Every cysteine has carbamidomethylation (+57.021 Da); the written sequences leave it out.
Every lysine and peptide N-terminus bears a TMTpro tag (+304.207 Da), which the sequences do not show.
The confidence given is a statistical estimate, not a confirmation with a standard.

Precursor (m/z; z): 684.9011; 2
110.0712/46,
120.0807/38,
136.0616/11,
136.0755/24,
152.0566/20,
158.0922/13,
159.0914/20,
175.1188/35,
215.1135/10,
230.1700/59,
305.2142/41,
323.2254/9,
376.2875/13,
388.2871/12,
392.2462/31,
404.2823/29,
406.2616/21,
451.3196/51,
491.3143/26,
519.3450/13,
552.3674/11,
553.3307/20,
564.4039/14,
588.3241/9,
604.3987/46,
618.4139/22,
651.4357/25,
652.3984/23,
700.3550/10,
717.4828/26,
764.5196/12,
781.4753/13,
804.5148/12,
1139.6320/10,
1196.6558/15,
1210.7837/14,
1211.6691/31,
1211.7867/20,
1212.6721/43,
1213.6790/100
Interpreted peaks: y1 +R (175.1188) | y5 (588.3241) | b1 +T (406.2616) | b2 +I (519.3450) | b3 +V (618.4139) | b4 +Y (781.4753) | y1-NH3 (158.0922) | y2-NH3 (215.1135) | immonium Y (136.0755) | immonium W (159.0914) | intact tag (305.2142)
Match: TIVYWGIGR
Confidence: 0.99
Modifications: only the fixed ones; Molecular formula: C59[13C]7H102N14[15N]2O15; Mass error: -0.7 ppm; Share of listed intensity explained: 22%; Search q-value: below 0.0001; Organism: Homo sapiens; Neutral mass: 1367.788 Da; Residues the ladder does not order: W5-G8
Likely interfering peptide: SVIISIK, charge 2, m/z 684.46; its peaks: y1 (451.3196) | b2 (491.3143) | y2 (564.4039) | b3 (604.3987) | y3 (651.4357) | b4 (717.4828) | y4 (764.5196) | b5 (804.5148)

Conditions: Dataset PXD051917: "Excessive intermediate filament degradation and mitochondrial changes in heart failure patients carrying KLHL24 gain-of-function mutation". Species sampled: Homo sapiens. Proteins were cut into peptides with trypsin. The instrument in this experiment was Orbitrap Exploris 480; ions were fragmented by HCD.